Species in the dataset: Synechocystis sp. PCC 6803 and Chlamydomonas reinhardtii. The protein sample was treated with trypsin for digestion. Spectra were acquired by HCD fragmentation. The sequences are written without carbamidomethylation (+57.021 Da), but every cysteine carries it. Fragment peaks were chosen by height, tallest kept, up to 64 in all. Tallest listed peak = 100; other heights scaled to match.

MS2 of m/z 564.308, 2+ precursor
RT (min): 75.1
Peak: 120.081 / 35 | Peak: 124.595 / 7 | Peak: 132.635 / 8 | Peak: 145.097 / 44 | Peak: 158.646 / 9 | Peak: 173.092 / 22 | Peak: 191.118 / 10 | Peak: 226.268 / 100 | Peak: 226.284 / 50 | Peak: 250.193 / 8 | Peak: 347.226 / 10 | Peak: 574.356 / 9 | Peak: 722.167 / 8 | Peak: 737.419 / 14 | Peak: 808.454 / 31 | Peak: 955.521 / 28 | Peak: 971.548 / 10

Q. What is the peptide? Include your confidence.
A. TAFAYNLSLK
Estimated confidence: near certain

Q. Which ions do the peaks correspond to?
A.
347.226 → y3
574.356 → y5
737.419 → y6
808.454 → y7
955.521 → y8
173.092 → b2
145.097 → a2
120.081 → immonium F